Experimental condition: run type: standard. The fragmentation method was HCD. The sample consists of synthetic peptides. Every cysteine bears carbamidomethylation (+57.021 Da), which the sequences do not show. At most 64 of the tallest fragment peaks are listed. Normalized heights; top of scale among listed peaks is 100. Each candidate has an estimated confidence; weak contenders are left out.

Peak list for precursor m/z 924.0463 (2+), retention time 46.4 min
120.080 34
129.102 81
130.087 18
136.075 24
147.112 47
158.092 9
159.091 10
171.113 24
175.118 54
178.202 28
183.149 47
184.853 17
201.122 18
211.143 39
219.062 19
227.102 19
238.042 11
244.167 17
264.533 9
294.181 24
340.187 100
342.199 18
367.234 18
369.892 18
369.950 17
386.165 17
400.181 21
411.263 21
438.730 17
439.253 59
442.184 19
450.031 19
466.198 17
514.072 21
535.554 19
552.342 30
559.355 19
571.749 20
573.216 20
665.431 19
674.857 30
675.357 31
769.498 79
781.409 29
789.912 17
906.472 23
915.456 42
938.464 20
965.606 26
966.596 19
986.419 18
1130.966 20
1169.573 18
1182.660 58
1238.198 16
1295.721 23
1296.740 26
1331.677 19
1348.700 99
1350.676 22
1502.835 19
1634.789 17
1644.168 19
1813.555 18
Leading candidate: PLEVLLGCPVPLGVKQK
Conf.: confident, 99%
Elemental formula: C85H147N21O22S | Calculated monoisotopic mass: 1846.0750 Da | Mass error: +1.6 ppm | Intensity explained: 39% | Order not fixed by the main ion series: P1-L2, G7-C8, P9-V10, P11-L12, G13-Q16
Fragment annotation:
120.080 34 none
129.102 81 y1-H2O
130.087 18 y1-NH3
136.075 24 none
147.112 47 y1
158.092 9 none
159.091 10 none
171.113 24 none
175.118 54 none
178.202 28 none
183.149 47 a2
184.853 17 none
201.122 18 none
211.143 39 b2
219.062 19 none
227.102 19 none
238.042 11 none
244.167 17 none
264.533 9 none
294.181 24 internal-PVP
340.187 100 b3
342.199 18 internal-LEV
367.234 18 internal-VPLG
369.892 18 none
369.950 17 none
386.165 17 none
400.181 21 none
411.263 21 none
438.730 17 none
439.253 59 b4
442.184 19 none
450.031 19 none
466.198 17 none
514.072 21 none
535.554 19 none
552.342 30 b5
559.355 19 y5
571.749 20 none
573.216 20 none
665.431 19 b6
674.857 30 none
675.357 31 none
769.498 79 y7
781.409 29 none
789.912 17 none
906.472 23 none
915.456 42 none
938.464 20 none
965.606 26 y9
966.596 19 none
986.419 18 none
1130.966 20 none
1169.573 18 none
1182.660 58 y11
1238.198 16 none
1295.721 23 none
1296.740 26 none
1331.677 19 none
1348.700 99 none
1350.676 22 none
1502.835 19 none
1634.789 17 none
1644.168 19 none
1813.555 18 none